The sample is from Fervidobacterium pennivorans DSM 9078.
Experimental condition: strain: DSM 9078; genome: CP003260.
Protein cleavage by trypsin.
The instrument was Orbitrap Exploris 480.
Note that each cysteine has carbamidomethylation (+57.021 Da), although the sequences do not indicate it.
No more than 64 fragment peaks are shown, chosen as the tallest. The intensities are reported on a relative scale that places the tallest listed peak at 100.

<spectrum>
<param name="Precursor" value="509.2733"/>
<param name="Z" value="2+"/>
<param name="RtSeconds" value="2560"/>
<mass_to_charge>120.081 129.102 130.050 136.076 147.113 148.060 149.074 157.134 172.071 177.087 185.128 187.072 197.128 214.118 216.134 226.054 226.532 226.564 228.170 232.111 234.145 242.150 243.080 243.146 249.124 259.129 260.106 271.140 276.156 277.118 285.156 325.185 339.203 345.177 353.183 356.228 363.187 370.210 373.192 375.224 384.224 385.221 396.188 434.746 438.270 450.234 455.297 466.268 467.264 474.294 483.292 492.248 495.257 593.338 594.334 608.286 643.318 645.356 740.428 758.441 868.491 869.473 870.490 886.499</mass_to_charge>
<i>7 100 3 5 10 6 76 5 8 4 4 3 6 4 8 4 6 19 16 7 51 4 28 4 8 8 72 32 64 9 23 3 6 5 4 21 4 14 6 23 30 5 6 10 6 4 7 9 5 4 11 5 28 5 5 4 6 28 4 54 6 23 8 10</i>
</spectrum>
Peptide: MQLGNVVKE (confidence 0.99)
PTMs: none
Chemical formula: C43H76N12O14S
Theoretical neutral mass: 1016.5325 Da
Error: -0.4 ppm
Bond coverage: 7 of 8
Protein match: Response regulator with CheY-like receiver domain and winged-helix DNA-binding domain (Ferpe_0080, H9U9P9)
Neutral mass: 1016.532 Da
Cleavage: one end was not made by the enzyme
Residues whose order the peaks leave open: G4-N5
Interpreted peaks:
* 130.050 = y1-H2O
* 148.060 = y1
* 232.111 = a2
* 243.080 = b2-NH3
* 259.129 = y2-NH3
* 260.106 = b2
* 271.140 = internal GNV
* 276.156 = y2
* 285.156 = internal LGN
* 370.210 = internal GNVV
* 373.192 = b3
* 375.224 = y3
* 384.224 = internal LGNV
* 434.746 = y8-H2O 2+
* 474.294 = y4
* 643.318 = b6
* 645.356 = y6
* 740.428 = y7-H2O
* 758.441 = y7
* 868.491 = y8-H2O
* 869.473 = y8-NH3
* 870.490 = b8
* 886.499 = y8